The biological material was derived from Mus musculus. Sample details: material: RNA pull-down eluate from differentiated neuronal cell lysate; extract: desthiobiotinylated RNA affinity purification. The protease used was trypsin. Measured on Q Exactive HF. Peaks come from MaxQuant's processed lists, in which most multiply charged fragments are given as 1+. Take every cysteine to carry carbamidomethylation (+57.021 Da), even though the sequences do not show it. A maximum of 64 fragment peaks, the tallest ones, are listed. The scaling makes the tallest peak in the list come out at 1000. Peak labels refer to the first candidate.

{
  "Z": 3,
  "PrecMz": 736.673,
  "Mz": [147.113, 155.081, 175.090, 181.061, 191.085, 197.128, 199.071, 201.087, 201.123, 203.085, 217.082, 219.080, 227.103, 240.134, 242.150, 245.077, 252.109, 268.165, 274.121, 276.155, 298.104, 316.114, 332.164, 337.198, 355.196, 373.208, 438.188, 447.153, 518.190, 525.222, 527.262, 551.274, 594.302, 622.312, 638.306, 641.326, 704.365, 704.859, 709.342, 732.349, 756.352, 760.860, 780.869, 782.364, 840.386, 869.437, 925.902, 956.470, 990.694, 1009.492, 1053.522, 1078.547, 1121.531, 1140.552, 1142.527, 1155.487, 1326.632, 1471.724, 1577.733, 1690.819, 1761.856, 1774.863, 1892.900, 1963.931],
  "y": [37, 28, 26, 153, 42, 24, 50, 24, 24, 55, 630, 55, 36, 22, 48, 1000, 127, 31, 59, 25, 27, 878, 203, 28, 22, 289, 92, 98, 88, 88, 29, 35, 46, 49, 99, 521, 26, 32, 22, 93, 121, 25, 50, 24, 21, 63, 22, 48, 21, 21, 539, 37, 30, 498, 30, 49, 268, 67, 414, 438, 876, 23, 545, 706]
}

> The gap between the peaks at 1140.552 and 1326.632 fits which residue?
That is a gap of 186.080, so it matches tryptophan (W) (residue mass 186.079).

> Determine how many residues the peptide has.
A total of 21 residues.

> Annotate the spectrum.
y1 +K = 147.113, y2 +E = 276.155, y3 +P = 373.208, y6 +GPN = 641.326, y7 +D = 756.352, y8 +L = 869.437, y9 +S = 956.470, y10 +P = 1053.522, y10 2+ = 527.262, y11 +S = 1140.552, y12 +W = 1326.632, y13 2+ +H = 732.349, y14 2+ +G = 760.860, y15 +G = 1577.733, y16 +I = 1690.819, y17 +A = 1761.856, y18 +M = 1892.900, y19 +A = 1963.931, b2 +DE = 245.077, b3 +A = 316.114, b4 +M = 447.153, b5 +A = 518.190, b11 = 1155.487, y3-H2O = 355.196, b3-H2O = 298.104, a2 = 217.082, int GP = 155.081, int AM-CO = 175.090, int EA = 201.087, int SL = 201.123, int AM = 203.085, int PE = 227.103, int AIG = 242.150, int GGH = 252.109, int AMA = 274.121, int GGHW = 438.188

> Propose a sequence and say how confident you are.
DEAMAIGGHWSPSLDGPNPEK [99%]

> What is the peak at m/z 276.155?
What appears at m/z 276.155 is y2, namely the last 2 residues (EK), charge 1+.

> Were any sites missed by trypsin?
No missed sites.

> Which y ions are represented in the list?
y1, y2, y3, y6, y7, y8, y9, y10, y11, y12, y13, y14, y15, y16, y17, y18 and y19.